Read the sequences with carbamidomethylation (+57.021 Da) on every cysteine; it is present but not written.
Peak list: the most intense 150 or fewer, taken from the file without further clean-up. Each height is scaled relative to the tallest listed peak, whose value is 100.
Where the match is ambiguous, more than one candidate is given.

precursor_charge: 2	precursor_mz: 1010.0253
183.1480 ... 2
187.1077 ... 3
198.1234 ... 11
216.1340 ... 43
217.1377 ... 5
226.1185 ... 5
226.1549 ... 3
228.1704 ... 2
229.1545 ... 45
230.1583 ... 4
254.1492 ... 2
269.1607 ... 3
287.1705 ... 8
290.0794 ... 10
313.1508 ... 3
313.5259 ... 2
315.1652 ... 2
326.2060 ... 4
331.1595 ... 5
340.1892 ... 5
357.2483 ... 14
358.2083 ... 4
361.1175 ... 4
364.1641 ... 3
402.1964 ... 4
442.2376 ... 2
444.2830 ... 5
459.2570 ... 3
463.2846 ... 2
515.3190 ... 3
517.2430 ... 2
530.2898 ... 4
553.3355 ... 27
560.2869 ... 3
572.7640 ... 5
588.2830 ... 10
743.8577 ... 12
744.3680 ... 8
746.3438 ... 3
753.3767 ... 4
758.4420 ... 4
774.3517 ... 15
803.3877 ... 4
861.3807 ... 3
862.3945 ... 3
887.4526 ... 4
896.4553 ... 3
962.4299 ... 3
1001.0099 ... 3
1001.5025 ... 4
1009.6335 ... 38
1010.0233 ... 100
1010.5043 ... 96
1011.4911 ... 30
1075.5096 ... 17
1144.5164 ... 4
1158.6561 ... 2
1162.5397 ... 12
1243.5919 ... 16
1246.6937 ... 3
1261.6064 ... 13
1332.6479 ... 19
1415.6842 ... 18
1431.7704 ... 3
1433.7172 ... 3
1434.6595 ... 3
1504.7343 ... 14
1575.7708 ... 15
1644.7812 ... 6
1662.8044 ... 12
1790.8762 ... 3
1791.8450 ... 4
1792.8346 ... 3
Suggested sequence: KVCEAGESTLSVATAASKPL
Estimated probability: 0.99
Modifications: only the fixed ones | Mass error: +0.3 ppm | Share of listed intensity explained: 64% | Cleavages seen: 14 of 19 | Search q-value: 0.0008 | Organism: Nematostella vectensis | Observed mass: 2018.036 Da | Residues whose order the peaks leave open: K1-V2, C3-E4, G6-E7, T14-A15, P19-L20
Matched peaks: 187.1077: int. SV; 198.1234: int. SK-H2O; 216.1340: int. SK; 217.1377: int. SK 13C; 226.1549: int. KP; 228.1704: b_2+; 229.1545: y_2+; 230.1583: y_2+ 13C; 269.1607: int. ASK-H2O; 287.1705: int. ASK; 290.0794: int. CE; 315.1652: int. ATAA; 331.1595: int. TAAS; 357.2483: y_3+; 358.2083: int. AASK; 361.1175: int. CEA; 444.2830: y_4+; 515.3190: y_5+; 517.2430: b_4+; 560.2869: a_5+; 572.7640: b_11-H2O++; 588.2830: b_5+; 743.8577: b_15-H2O++; 758.4420: y_8+; 774.3517: b_7+; 861.3807: b_8+; 887.4526: b_18-NH3++; 896.4553: y_18++; 962.4299: b_9+; 1001.0099: precursor-H2O++; 1010.0233: precursor++; 1075.5096: b_10+; 1144.5164: b_11-H2O+; 1162.5397: b_11+; 1243.5919: b_12-H2O+; 1261.6064: b_12+; 1332.6479: b_13+; 1415.6842: b_14-H2O+; 1431.7704: y_15+; 1504.7343: b_15+; 1575.7708: b_16+; 1644.7812: b_17-H2O+; 1662.8044: b_17+; 1790.8762: b_18+

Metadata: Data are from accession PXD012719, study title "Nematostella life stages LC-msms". The sample was sourced from Nematostella vectensis. Peptides were generated by digestion with trypsin. Measurements were performed with Q Exactive as the instrument. The software merged each recognised isotope cluster into one peak at charge 1.